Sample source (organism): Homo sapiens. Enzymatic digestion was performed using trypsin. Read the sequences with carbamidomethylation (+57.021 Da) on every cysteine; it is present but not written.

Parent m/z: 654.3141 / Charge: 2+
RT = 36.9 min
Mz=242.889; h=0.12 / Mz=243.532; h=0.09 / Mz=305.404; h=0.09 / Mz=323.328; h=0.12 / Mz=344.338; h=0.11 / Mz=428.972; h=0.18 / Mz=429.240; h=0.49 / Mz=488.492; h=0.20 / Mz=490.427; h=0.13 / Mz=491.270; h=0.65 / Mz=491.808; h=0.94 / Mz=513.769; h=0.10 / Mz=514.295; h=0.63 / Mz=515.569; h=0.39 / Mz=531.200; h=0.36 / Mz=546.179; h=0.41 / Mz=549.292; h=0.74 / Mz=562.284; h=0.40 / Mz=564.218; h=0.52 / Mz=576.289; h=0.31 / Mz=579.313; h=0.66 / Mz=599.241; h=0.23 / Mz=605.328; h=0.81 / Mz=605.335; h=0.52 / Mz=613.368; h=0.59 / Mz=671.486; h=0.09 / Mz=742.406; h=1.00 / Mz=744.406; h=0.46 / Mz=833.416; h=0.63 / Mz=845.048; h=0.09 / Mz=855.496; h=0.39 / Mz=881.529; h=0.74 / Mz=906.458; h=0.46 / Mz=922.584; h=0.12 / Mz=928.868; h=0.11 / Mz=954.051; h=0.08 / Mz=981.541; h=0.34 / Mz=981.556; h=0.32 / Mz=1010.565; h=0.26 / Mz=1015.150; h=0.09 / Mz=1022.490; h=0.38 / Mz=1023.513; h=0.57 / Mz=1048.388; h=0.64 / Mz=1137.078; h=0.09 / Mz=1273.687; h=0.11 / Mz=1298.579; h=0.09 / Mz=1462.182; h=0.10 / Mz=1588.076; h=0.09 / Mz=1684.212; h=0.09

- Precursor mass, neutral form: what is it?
  It is 1306.614 Da, since (m/z − 1.00728) × 2 gives that value.

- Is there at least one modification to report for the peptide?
  Yes, it is modified: phosphorylation on S4.

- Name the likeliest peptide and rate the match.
  1. IDGS(ph)LEVPLER 99%

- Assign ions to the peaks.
  491.27 [y9-H3PO4++] | 514.30 [y4] | 605.33 [precursor-H3PO4++] | 613.37 [y5] | 742.41 [y6] | 855.50 [y7] | 981.54 [y9-H3PO4] | 1022.49 [y8]